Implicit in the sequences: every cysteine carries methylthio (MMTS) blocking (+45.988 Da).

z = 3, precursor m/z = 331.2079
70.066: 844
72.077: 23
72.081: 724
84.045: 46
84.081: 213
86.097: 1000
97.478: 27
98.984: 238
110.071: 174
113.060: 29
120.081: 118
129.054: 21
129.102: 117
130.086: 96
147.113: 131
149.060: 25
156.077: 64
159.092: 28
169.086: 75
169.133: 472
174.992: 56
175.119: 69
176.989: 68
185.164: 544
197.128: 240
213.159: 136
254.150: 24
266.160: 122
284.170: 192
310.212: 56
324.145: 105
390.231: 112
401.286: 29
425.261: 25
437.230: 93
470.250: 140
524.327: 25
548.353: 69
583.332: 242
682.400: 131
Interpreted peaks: 70.07 = imm(P), 72.08 = imm(V), 84.08 = imm(K-NH3), 86.10 = imm(L/I), 110.07 = imm(H), 129.10 = y1-H2O, 130.09 = y1-NH3, 147.11 = y1, 159.09 = imm(W), 169.13 = int PV-CO, 185.16 = a2, 197.13 = int PV, 213.16 = b2, 266.16 = y2-H2O, 284.17 = y2, 310.21 = b3, 324.15 = int WH, 390.23 = y6 2+, 437.23 = int IWH, 470.25 = y3, 583.33 = y4, 682.40 = y5
Candidates:
#1 VLPVIWHK: 99%
Precursor error: +0.4 ppm
Explained intensity: 85%
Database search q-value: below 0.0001
Taxon: Saccharomyces cerevisiae
Precursor neutral mass: 990.602 Da

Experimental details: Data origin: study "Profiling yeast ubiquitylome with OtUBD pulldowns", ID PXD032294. Sample source (organism): Saccharomyces cerevisiae. Sample conditions: material: whole cell lysate, affinity pulldown eluate; medium: YPD; time: mid-exponential phase. enzyme=trypsin. Acquired on Q Exactive.